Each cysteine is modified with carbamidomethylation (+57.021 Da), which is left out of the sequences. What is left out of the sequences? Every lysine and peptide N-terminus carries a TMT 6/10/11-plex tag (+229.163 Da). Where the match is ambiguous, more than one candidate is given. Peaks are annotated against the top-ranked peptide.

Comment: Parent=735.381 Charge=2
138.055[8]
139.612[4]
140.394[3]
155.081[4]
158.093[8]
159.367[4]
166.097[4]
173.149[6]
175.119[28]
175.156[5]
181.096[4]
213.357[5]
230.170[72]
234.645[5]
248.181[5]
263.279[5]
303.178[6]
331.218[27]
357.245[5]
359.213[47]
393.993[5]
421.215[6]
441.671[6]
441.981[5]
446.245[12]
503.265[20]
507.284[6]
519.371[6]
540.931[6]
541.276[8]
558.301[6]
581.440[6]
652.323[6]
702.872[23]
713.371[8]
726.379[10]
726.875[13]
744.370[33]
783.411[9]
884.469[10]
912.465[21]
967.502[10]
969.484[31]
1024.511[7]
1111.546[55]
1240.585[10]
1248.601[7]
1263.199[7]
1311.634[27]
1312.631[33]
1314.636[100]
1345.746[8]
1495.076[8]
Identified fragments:
175.119: y1 +R
303.178: y3 +GA
558.301: y6 +GPT
726.379: y8 +PA
783.411: y9 +G
967.502: y11 +PS
1024.511: y12 +G
1111.546: y13 +S
359.213: b1 +E
446.245: b2 +S
503.265: b3 +G
744.370: b6 +PSG
912.465: b8 +PA
969.484: b9 +G
158.093: y1-NH3
541.276: y6-NH3
331.218: a1
884.469: a8
726.875: parent-NH3(2+)
155.081: internal-GP
230.170: tag ion
Call: ESGPSGPAGPTGAR
Posterior probability: 99%
Explained intensity: 56%; Source protein: Collagen alpha-1(I) chain (COL1A1, P02452); Species: Homo sapiens; Peptide ends: one end was not made by the enzyme

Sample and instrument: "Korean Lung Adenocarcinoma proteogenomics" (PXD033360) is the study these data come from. Sample species: Homo sapiens. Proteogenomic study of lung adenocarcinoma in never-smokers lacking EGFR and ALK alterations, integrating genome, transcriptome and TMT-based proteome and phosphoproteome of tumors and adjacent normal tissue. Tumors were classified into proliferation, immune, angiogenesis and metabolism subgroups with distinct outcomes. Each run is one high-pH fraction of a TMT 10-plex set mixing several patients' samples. Peptides were generated by digestion with trypsin. Instrument used: Q Exactive. Fragmentation used: HCD.